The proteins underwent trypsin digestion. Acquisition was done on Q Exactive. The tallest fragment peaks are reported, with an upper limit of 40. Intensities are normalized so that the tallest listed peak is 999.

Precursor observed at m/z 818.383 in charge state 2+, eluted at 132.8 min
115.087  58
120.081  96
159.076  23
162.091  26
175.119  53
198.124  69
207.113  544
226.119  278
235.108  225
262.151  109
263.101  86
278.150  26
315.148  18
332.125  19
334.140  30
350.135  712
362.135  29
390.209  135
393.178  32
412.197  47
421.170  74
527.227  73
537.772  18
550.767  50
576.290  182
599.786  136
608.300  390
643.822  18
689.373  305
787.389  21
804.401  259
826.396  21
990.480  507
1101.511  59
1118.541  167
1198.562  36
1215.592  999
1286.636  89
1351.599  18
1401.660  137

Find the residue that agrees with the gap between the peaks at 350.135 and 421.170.
The residue mass of alanine (A) is 71.037, which matches the gap of 71.035.

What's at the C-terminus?
R (arginine).

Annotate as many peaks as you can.
175.119 is y1 +R; 262.151 is y2 +S; 390.209 is y3 +Q; 576.290 is y4 +W; 689.373 is y5 +L; 804.401 is y6 +D; 990.480 is y7 +W; 1118.541 is y8 +Q; 1215.592 is y9 +P; 608.300 is y9++; 1286.636 is y10 +A; 643.822 is y10++; 1401.660 is y11 +D; 235.108 is b2 +SF; 350.135 is b3 +D; 421.170 is b4 +A; 1101.511 is y8-NH3; 550.767 is y8-H2O++; 1198.562 is y9-NH3; 599.786 is y9-NH3++; 332.125 is b3-H2O; 207.113 is a2; 393.178 is a4; 198.124 is PQ-CO internal; 226.119 is PQ internal; 263.101 is FD internal; 315.148 is QW internal; 334.140 is FDA internal; 412.197 is PQW internal; 527.227 is PQWD internal; 120.081 is immonium F

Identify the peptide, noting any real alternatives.
SFDAPQWDLWQSR 99%